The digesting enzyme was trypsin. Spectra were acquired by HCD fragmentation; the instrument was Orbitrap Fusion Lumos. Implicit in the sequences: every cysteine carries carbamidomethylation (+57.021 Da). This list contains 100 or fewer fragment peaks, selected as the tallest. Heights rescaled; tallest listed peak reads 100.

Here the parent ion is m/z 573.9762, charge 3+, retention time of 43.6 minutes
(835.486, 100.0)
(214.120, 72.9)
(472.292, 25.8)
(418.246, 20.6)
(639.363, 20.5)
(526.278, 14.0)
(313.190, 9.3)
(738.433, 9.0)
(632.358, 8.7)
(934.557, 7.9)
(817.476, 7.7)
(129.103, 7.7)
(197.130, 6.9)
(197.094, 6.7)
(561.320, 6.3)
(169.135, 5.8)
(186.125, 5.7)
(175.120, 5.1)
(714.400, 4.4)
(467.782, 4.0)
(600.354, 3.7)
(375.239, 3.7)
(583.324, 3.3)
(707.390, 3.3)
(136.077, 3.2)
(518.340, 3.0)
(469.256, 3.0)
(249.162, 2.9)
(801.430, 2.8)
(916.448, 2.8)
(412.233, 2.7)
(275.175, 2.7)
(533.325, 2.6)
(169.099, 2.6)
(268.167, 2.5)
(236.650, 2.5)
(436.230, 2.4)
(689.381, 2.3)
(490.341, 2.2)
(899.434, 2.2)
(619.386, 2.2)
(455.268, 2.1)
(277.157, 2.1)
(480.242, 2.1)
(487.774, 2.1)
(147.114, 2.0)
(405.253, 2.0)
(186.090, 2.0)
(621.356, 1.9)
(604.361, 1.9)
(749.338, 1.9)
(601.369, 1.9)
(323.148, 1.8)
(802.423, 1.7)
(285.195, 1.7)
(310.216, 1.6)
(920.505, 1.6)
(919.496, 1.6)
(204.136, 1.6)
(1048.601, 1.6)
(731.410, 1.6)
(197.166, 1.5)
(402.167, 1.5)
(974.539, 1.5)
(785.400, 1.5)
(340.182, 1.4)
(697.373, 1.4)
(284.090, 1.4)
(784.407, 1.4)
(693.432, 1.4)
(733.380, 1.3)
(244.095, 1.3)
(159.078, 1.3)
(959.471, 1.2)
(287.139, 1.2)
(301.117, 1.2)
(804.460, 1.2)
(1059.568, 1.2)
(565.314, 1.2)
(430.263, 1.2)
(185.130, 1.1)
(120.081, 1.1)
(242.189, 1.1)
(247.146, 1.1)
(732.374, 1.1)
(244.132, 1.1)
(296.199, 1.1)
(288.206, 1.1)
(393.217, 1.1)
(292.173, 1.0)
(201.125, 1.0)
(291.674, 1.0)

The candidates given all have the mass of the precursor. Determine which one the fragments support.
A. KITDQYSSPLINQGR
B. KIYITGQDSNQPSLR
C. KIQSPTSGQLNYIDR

Pick B, KIYITGQDSNQPSLR.

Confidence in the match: almost certain
Ion assignments: [(136.077, "imm Y"), (175.120, "y(1)"), (236.650, "y(4)²⁺"), (242.189, "b(2)"), (288.206, "y(2)"), (291.674, "y(5)-H2O²⁺"), (375.239, "y(3)"), (405.253, "b(3)"), (455.268, "y(4)-NH3"), (472.292, "y(4)"), (490.341, "a(4)"), (518.340, "b(4)"), (583.324, "y(5)-NH3"), (600.354, "y(5)"), (601.369, "b(5)-H2O"), (619.386, "b(5)"), (697.373, "y(6)-NH3"), (714.400, "y(6)"), (784.407, "y(7)-NH3"), (801.430, "y(7)"), (804.460, "b(7)"), (899.434, "y(8)-NH3"), (916.448, "y(8)"), (919.496, "b(8)"), (920.505, "b(8) M+1")]